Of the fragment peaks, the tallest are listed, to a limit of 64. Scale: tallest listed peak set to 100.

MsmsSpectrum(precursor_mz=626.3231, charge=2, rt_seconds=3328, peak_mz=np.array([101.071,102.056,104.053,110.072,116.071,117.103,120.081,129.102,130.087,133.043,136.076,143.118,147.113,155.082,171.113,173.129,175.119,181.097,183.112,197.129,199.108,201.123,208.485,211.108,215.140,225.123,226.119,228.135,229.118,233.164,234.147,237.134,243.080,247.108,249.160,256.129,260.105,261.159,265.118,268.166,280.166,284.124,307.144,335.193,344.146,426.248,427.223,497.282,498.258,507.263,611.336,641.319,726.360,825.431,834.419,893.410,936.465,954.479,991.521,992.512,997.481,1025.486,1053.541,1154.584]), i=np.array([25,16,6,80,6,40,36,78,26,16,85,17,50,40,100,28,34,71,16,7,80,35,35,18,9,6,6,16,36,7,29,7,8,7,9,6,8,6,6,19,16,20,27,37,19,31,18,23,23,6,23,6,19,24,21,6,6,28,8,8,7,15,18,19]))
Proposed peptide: PTVEVDLYTSK
ID confidence: 99%
Mods: none
Explained intensity: 60%
Bonds covered: 10 of 10
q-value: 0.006
Protein: phosphopyruvate hydratase (ENO1, A0ABI8AHC4)
Protein positions: 18-28
Taxon: Felis catus
Assigned peaks: 171.11 is a2, 136.08 is imm. Y, 199.11 is b2, 129.10 is y1-H2O, 181.10 is b2-H2O, 147.11 is y1, 335.19 is y3, 229.12 is int VE, 201.12 is int TV, 234.15 is y2, 954.48 is y8, 173.13 is int TV-CO, 130.09 is y1-NH3, 825.43 is y7, 498.26 is y4, 611.34 is y5, 344.15 is int EVD, 1154.58 is y10, 726.36 is y6, 211.11 is int VE-H2O, 1053.54 is y9, 427.22 is b4, 183.11 is int TV-H2O, 102.06 is imm. E, 280.17 is b3-H2O, 247.11 is int YT-H2O, 936.47 is y8-H2O, 265.12 is int YT, 641.32 is b6

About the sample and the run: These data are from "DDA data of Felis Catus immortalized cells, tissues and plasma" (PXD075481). The sample was prepared from Felis catus. Resource study building a PeptideAtlas of the domestic cat proteome from immortalized feline cell lines, several tissues and serum using DDA proteomics. Tissues come from a single healthy cat, acquired as technical replicate runs; the aim is identification coverage, not comparison between groups. Sample conditions: material: brain tissue; health: healthy. The enzyme used for digestion was trypsin. Mass spectrometer Q Exactive HF, fragmentation HCD.